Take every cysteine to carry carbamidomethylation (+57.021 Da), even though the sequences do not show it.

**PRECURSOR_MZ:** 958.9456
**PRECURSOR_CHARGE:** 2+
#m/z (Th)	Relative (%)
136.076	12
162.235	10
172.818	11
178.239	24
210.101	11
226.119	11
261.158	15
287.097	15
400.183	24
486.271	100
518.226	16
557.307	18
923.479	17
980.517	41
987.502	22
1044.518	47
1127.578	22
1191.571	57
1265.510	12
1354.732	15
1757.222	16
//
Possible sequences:
  LGNDYYFGPVSM(ox)APQNK	fairly confident
Share of listed intensity explained: 67%
Source protein: Protein immune deficiency (LOC113501882, A0A7E5WE55)
Residues: 116-132
Species: Trichoplusia ni
Order taken from the database: L1-D4, P9-M12, P14-Q15, N16-K17
Annotation:
ion	m/z
imm. Y	136.076
int. PQ	226.119
y2	261.158
b4	400.183
y4	486.271
y5	557.307
y10-CH4SO	980.517
y9	987.502
y10	1044.518
y11	1191.571

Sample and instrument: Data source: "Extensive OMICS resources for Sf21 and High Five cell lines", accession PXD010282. Species in the dataset: Spodoptera frugiperda and Trichoplusia ni. Sample details: strain: High Five; material: cells; extract: tryptic peptides, high pH reversed-phase prefractionated; method: MaxQuant Andromeda peak list, HCD FTMS. The proteins were cleaved with trypsin. The software merged each recognised isotope cluster into one peak at charge 1.